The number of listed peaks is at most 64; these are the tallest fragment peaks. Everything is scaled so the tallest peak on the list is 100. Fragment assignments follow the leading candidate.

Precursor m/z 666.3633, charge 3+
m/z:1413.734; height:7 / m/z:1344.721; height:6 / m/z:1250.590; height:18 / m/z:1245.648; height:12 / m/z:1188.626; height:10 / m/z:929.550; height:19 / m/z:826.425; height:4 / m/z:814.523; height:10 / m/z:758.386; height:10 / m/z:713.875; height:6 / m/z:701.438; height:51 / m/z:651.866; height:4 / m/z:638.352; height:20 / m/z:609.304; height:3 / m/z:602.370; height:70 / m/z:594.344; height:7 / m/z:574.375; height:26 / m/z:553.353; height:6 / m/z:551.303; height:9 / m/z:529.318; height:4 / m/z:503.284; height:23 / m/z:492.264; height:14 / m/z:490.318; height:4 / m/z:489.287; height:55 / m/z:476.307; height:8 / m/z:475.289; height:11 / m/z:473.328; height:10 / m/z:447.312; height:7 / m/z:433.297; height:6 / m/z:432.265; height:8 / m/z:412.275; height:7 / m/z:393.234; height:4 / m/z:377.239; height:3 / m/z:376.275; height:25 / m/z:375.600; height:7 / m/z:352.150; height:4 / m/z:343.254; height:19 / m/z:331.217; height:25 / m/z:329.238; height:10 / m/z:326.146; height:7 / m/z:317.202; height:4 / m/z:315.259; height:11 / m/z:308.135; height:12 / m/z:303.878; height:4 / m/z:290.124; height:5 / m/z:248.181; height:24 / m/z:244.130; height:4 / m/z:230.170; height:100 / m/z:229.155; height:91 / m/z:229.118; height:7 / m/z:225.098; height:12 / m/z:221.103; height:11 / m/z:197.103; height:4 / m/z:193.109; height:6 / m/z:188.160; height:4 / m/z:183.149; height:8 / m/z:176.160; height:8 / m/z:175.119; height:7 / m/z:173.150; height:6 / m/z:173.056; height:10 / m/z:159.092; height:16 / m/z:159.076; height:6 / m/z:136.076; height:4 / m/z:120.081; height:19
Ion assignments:
229.155 → y2
331.217 → b1
432.265 → b2
489.287 → b3
602.370 → b4
701.438 → b5
814.523 → b6
929.550 → b7
1188.626 → b10
1245.648 → b11
1344.721 → b12
1413.734 → b13-18
826.425 → b15-18^2
574.375 → a4
244.130 → int(GVS)
308.135 → int(SHT-18)
326.146 → int(SHT)
230.170 → tag ion
First choice: (tmt)-TTGIVLDSGDGVSHTVPI (very high)
Molecular formula: C84[13C]4H146N21[15N]O30; Calculated monoisotopic mass: 1996.0680 Da; Intensity explained: 55%; Bonds covered: 11 of 17; Measured neutral mass: 1996.068 Da; Specificity: one end was not made by the enzyme; Order not shown by the fragments: S8-D10, S13-V16, P17-I18

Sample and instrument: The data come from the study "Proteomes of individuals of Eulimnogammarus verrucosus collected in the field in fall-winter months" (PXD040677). Digestion of the proteins employed trypsin. Data acquired on Q Exactive HF. Note that fragments of known charge are reported as if singly charged.